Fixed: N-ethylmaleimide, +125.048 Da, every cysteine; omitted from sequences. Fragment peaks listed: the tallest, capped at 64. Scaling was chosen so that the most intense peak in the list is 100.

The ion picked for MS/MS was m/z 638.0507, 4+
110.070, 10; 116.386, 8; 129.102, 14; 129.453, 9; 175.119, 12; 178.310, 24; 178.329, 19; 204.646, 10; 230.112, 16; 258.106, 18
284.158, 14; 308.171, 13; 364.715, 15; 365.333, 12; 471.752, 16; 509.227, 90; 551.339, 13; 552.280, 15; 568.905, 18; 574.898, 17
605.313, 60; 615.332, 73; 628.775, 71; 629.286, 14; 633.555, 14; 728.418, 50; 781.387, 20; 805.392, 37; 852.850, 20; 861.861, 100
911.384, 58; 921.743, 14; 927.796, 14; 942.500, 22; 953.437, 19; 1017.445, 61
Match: (ac)-SATAAHHSSSHSGSSSSNVIGVHFR, 60%; alternatively other, 40%
Identified fragments: 110.070 (imm(H)) | 175.119 (y1+) | 308.171 (y5++) | 364.715 (y6++) | 574.898 (b18+++) | 615.332 (y5+) | 633.555 (precursor-H2O++++) | 728.418 (y6+) | 852.850 (b18-H2O++) | 861.861 (b18++) | 911.384 (b19++)

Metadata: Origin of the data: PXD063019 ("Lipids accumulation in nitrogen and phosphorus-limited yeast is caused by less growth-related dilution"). Organisms in this study: Yarrowia lipolytica and Rhodotorula toruloides. The sample: strain: IFO0880; material: cells; method: label-free data-dependent acquisition, Orbitrap Fusion Lumos. The digestion used trypsin. Ion dissociation was performed by HCD.